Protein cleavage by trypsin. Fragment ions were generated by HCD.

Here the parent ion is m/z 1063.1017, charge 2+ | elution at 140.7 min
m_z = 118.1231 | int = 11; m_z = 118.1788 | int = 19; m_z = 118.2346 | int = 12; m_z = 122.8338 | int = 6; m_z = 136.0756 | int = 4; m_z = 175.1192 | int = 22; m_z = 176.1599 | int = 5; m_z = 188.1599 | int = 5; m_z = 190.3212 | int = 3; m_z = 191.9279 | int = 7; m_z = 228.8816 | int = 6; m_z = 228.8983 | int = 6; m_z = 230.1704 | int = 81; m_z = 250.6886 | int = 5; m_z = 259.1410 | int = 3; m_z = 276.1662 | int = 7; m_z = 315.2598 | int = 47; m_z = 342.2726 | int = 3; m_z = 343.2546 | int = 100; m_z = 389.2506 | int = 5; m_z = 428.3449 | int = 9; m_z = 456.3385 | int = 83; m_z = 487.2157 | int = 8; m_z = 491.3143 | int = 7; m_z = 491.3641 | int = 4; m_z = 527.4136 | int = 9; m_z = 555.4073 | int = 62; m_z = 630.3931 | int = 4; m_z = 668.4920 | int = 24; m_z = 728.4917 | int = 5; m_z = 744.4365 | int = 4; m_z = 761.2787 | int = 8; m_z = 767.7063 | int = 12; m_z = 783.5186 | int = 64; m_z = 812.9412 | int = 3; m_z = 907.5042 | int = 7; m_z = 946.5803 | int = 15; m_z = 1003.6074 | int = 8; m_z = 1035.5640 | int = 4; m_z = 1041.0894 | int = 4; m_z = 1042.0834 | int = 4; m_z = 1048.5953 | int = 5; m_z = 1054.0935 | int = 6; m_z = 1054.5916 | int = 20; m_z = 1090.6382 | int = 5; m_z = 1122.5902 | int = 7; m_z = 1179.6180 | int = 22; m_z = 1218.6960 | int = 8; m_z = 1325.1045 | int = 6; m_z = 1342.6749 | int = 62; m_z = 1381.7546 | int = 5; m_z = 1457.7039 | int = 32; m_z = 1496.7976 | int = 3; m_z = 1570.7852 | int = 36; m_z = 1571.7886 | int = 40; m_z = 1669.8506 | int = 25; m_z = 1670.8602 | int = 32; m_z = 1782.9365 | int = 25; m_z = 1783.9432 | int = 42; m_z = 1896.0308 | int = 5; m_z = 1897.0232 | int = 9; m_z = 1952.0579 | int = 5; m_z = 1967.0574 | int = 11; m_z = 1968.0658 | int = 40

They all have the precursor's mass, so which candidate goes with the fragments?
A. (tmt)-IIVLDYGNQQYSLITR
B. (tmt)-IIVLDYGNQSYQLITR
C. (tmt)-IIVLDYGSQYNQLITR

C

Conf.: confident
Identified fragments: 175.1192 is y1+ | 276.1662 is y2+ | 389.2506 is y3+ | 630.3931 is y5+ | 744.4365 is y6+ | 907.5042 is y7+ | 1035.5640 is y8+ | 1122.5902 is y9+ | 1179.6180 is y10+ | 1342.6749 is y11+ | 1457.7039 is y12+ | 1570.7852 is y13+ | 1669.8506 is y14+ | 1782.9365 is y15+ | 343.2546 is b1+ | 456.3385 is b2+ | 555.4073 is b3+ | 668.4920 is b4+ | 783.5186 is b5+ | 946.5803 is b6+ | 1003.6074 is b7+ | 1090.6382 is b8+ | 1218.6960 is b9+ | 1381.7546 is b10+ | 259.1410 is y2-NH3+ | 315.2598 is a1+ | 428.3449 is a2+ | 527.4136 is a3+ | 1054.0935 is parent-H2O++ | 1054.5916 is parent-NH3++ | 136.0756 is Y immonium | 230.1704 is whole tag | 1571.7886 is y13+ iso1 | 1670.8602 is y14+ iso1 | 1783.9432 is y15+ iso1